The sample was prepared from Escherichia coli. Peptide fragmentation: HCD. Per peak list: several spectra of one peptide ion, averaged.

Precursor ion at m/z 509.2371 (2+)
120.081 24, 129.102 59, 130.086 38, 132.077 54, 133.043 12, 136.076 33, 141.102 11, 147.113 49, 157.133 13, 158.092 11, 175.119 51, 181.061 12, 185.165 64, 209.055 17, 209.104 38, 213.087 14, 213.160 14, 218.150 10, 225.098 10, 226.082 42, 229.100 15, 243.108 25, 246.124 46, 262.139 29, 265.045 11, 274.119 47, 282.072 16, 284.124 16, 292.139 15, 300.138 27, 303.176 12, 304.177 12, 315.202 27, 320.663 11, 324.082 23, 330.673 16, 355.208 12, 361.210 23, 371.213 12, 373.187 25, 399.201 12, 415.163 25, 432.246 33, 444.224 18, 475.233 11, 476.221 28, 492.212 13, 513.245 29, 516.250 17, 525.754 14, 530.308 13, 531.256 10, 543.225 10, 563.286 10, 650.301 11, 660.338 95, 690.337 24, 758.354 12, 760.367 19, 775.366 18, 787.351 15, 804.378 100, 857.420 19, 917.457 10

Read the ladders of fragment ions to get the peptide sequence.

Precursor m/z 509.2371, charge 2+, neutral mass 1016.460 Da.

From a start of water plus a proton (19.018), the y ions read from the C-terminal end:
y1 147.113: +128.095 = K
y2 262.139: +115.026 = D
y3 361.210: +99.071 = V
y4 432.246: +71.036 = A
y5 563.286: +131.040 = M
y6 660.338: +97.052 = P
y7 775.366: +115.028 = D
What remains between the final y ion and the whole peptide (MH+)? 242.10 = a gap that fits N + Q (order open)

From these steps alone: [242.10 Da]DPMAVDK.

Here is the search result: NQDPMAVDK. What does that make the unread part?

242.10 Da is NQ, whose residues add up to 242.102.
Calculated mass 1016.460 Da; observed 1016.460 Da.

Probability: 99%
Ion assignments:
y1-H2O+ 129.102
y1-NH3+ 130.086
y1+ 147.113
b2-H2O+ 225.098
b2-NH3+ 226.082
b2+ 243.108
y2+ 262.139
internal PMA 300.138
y6++ 330.673
y3+ 361.210
internal PMAV 399.201
internal DPMA 415.163
y4+ 432.246
y5+ 563.286
y6+ 660.338
y7+ 775.366